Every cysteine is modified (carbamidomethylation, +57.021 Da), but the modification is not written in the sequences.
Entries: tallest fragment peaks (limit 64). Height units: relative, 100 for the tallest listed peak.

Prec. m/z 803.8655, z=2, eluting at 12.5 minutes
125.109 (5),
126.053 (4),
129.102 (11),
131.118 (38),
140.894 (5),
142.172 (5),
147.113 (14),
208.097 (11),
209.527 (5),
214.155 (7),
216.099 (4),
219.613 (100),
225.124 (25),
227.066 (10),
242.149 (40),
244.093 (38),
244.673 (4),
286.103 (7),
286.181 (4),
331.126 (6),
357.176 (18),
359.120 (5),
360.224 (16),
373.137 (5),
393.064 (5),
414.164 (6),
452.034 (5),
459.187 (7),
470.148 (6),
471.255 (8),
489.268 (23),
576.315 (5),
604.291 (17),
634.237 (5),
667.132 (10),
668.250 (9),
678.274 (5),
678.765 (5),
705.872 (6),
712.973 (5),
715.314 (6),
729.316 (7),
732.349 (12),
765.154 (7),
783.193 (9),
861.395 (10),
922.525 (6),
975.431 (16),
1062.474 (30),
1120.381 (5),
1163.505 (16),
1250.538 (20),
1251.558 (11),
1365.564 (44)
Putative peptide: IQDSTSNEQDENVK - high, 99%
Bond coverage: 11 of 13
Organism: Plasmodium falciparum
Residues whose order the peaks leave open: I1-Q2, N12-V13
What each peak is: {"129.102": "y1-H2O", "147.113": "y1", "214.155": "a2", "216.099": "internal QD-CO", "225.124": "b2-NH3", "242.149": "b2", "244.093": "internal QD", "331.126": "internal QDS", "357.176": "b3", "359.120": "internal DEN", "360.224": "y3", "373.137": "internal EQD", "471.255": "y4-H2O", "489.268": "y4", "604.291": "y5", "715.314": "y6-NH3", "729.316": "b7-NH3", "732.349": "y6", "861.395": "y7", "975.431": "y8", "1062.474": "y9", "1163.505": "y10", "1250.538": "y11", "1365.564": "y12"}

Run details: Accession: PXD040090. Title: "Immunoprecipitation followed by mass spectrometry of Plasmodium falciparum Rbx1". organism=Plasmodium falciparum 3D7. Experimental condition: genotype: episomal PfRbx1-myc expression; treatment: Myc-Trap immunoprecipitation; extract: anti-Myc immunoprecipitate eluate. Digested with trypsin. Data were collected with HCD fragmentation on Q Exactive HF.